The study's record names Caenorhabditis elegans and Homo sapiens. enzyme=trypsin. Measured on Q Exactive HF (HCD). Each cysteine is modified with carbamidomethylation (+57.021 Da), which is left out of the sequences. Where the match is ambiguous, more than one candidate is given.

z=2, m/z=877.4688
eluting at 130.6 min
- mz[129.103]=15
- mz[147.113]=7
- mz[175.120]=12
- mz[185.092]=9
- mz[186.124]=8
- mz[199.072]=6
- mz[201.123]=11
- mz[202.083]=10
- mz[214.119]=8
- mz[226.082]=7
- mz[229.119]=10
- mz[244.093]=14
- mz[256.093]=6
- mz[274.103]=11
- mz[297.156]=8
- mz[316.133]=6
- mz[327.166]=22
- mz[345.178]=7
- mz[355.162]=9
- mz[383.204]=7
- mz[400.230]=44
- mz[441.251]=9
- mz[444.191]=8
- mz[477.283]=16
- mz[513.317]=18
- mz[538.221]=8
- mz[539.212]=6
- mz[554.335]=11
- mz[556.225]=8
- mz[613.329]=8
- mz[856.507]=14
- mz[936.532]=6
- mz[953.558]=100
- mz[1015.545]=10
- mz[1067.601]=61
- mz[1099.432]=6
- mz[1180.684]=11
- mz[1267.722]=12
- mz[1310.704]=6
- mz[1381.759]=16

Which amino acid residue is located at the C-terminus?
Residue: arginine (R).

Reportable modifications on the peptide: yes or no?
The answer is no.

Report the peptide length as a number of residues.
16 amino acid residues.

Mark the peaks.
175.12 y1 +R
400.23 y3 +PQ
513.32 y4 +L
856.51 y7 +PFV
953.56 y8 +P
477.28 y8^2
1067.60 y9 +N
1180.68 y10 +I
1267.72 y11 +S
1381.76 y12 +N
274.10 b3 +ESG
383.20 y3-NH3
936.53 y8-NH3
199.07 b2-H2O
256.09 b3-H2O
355.16 b4-H2O
186.12 VN-CO internal
201.12 SI internal
202.08 NS internal
214.12 VN internal
441.25 PPFV internal
554.34 PPFVL internal

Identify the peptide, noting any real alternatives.
ESGVNSINPPFVLPQR
Estimated confidence: firm

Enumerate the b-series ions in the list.
b3.

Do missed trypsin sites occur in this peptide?
Missed cleavages: none.

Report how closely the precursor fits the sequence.
The m/z calculates to 877.4652, so the error is +4.1 ppm.